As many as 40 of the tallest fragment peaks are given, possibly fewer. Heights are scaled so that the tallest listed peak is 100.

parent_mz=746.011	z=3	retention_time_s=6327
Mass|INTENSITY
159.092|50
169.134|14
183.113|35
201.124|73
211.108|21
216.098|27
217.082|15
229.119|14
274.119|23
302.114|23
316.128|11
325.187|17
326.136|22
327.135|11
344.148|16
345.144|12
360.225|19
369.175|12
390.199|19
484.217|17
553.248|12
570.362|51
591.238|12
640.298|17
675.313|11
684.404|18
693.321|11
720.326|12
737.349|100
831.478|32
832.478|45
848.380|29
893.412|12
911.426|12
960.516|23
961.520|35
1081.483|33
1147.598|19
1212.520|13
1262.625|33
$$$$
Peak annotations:
y(3): 390.199
y(5): 640.298
y(6): 737.349
y(6)(2+): 369.175
y(9): 1081.483
y(10): 1212.520
b(2): 216.098
b(7): 693.321
b(9): 911.426
y(6)-NH3: 720.326
y(7)-NH3: 848.380
b(7)-H2O: 675.313
b(9)-H2O: 893.412
int SEQ: 345.144
int PSYNE: 591.238
Top hit: SQGATTFFALMSEQPSYNEK
Certainty: 90%
Mods: none; Chemical formula: C98H146N24O34S; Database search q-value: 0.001; Protein match: Egg-specific protein (693022, Q17219); Position in protein: 328-347; Organism: Bombyx mori; Termini: one end was not made by the enzyme; Order not shown by the fragments: S1-Q2, G3-F7, F8-A9, S12-Q14, S16-Y17, N18-K20

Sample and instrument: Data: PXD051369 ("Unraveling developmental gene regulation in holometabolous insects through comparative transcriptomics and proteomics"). Sample source (organism): Bombyx mori. Sample conditions: material: whole animal; time: egg, freshly laid (white); stage: egg. The peptides come from proteins digested with trypsin. MS instrument: Orbitrap Exploris 480 | fragmentation: HCD.